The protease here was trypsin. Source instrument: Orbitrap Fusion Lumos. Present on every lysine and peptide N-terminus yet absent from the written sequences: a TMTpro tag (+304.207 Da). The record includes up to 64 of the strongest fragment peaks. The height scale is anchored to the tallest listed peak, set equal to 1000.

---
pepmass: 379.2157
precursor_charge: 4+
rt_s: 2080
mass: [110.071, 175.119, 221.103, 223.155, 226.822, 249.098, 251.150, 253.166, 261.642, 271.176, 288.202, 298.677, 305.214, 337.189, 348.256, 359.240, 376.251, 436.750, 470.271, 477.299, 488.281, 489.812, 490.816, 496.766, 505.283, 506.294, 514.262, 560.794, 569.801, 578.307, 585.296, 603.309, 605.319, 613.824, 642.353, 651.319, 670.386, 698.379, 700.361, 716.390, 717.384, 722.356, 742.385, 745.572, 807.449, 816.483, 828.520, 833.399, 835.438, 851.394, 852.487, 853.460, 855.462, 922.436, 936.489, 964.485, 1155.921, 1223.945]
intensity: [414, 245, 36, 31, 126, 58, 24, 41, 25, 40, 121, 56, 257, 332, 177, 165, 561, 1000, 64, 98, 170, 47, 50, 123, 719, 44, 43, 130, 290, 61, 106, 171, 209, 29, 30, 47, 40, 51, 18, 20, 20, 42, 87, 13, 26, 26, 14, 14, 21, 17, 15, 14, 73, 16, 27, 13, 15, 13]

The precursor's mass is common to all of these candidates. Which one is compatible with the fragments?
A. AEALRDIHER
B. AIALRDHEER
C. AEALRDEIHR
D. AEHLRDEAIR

Pick D, AEHLRDEAIR.

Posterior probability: 99%
Peak annotations: immonium H = 110.071 | y1 = 175.119 | int. HL-CO = 223.155 | int. HL = 251.150 | y2-NH3 = 271.176 | y2 = 288.202 | tag ion = 305.214 | y8³⁺ = 337.189 | a1 = 348.256 | y3 = 359.240 | b1 = 376.251 | y7²⁺ = 436.750 | y4-H2O = 470.271 | a2 = 477.299 | y4 = 488.281 | y8-NH3²⁺ = 496.766 | y8²⁺ = 505.283 | int. LRDE = 514.262 | y9-H2O²⁺ = 560.794 | y9²⁺ = 569.801 | b7²⁺ = 578.307 | y5-H2O = 585.296 | y5 = 603.309 | b8²⁺ = 613.824 | b3 = 642.353 | y6-NH3 = 742.385 | y7-NH3 = 855.462